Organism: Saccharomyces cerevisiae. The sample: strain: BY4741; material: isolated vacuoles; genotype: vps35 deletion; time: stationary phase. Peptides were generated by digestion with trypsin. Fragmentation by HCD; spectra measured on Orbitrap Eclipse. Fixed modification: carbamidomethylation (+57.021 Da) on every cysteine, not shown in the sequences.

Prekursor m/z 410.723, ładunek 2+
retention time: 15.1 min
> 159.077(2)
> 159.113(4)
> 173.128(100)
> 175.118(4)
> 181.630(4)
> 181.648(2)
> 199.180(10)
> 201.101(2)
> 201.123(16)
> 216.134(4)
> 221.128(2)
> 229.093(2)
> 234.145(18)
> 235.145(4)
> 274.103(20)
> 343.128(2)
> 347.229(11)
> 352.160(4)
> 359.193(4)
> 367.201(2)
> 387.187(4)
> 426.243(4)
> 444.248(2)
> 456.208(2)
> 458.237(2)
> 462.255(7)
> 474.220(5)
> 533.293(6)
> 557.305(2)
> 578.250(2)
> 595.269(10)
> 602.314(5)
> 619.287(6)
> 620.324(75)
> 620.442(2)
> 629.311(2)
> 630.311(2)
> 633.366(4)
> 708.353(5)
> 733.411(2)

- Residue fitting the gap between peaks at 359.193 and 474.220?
  The gap amounts to 115.027; the matching residue is aspartate (D) at residue mass 115.027.

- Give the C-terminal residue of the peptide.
  That is lysine (K).

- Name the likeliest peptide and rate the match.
  SLSADLSK (99%)

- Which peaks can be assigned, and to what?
  a2 (173.13); y6 (620.32); int(SAD) (274.10); y2 (234.15); b2 (201.12); y3 (347.23); y4 (462.26); y5 (533.29); b5 (474.22); y6-H2O (602.31); y2-H2O (216.13); b4 (359.19); int(LSAD) (387.19); int(SA) (159.08); b5-H2O (456.21); y7 (733.41); y4-H2O (444.25)

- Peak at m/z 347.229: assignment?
  Peak at m/z 347.229, assigned y3: the last 3 residues (LSK), charge 1+.

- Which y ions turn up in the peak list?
  y2, y3, y4, y5, y6 and y7.